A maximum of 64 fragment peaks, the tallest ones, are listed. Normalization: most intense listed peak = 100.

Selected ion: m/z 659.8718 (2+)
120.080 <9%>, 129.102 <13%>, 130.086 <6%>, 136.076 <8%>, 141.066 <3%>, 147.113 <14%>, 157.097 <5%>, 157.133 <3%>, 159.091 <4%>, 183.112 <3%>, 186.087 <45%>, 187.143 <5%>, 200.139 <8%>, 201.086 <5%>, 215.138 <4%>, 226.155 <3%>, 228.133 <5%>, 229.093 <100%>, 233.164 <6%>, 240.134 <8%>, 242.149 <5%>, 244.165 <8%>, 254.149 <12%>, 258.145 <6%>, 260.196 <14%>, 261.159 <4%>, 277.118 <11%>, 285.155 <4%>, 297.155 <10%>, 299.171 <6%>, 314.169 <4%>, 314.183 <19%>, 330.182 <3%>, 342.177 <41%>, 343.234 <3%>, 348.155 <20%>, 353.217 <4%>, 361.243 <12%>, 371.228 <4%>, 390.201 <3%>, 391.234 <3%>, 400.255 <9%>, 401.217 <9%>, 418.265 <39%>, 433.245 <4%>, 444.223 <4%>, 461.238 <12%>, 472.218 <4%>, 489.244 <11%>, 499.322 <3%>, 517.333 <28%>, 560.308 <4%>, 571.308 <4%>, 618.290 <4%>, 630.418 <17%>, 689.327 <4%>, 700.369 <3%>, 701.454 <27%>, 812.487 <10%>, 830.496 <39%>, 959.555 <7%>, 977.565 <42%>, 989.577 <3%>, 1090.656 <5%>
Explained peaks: 120.080 is Imm-F, 129.102 is y1-H2O, 130.086 is y1-NH3, 147.113 is y1, 157.097 is VG internal, 187.143 is TL-CO internal, 200.139 is NL-CO internal, 201.086 is EA internal, 215.138 is TL internal, 228.133 is NL internal, 229.093 is b2, 233.164 is LF-CO internal, 240.134 is VGT-H2O internal, 258.145 is VGT internal, 260.196 is y2, 261.159 is LF internal, 277.118 is FE internal, 314.169 is EAL internal, 314.183 is a3, 342.177 is b3, 343.234 is y3-H2O, 348.155 is FEA internal, 361.243 is y3, 371.228 is LVGT internal, 390.201 is LFE internal, 400.255 is y4-H2O, 418.265 is y4, 461.238 is LFEA internal, 472.218 is b4-NH3, 489.244 is b4, 499.322 is y5-H2O, 517.333 is y5, 618.290 is b5, 630.418 is y6, 689.327 is b6, 701.454 is y7, 812.487 is y8-H2O, 830.496 is y8, 959.555 is y9-H2O, 977.565 is y9, 1090.656 is y10
Ranked matches: {"[Carbamyl]-ANLFEALVGTLK": "99%"}
Modifications: carbamylation on the N-terminus | Precursor error: -0.2 ppm | Explained intensity: 79% | Source protein: Costars family protein ABRACL (ABRACL, Q9P1F3) | Residues: 40-51 | Species: Homo sapiens | Residues whose order the peaks leave open: A1-N2

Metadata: Species: Homo sapiens. The sample: clinical group: histologically normal; time: adult; material: monocytes; extract: basic reversed-phase peptide fractionation; method: basic reversed-phase fractionation, LTQ Orbitrap Elite; fraction: 06. Ion dissociation was performed by HCD.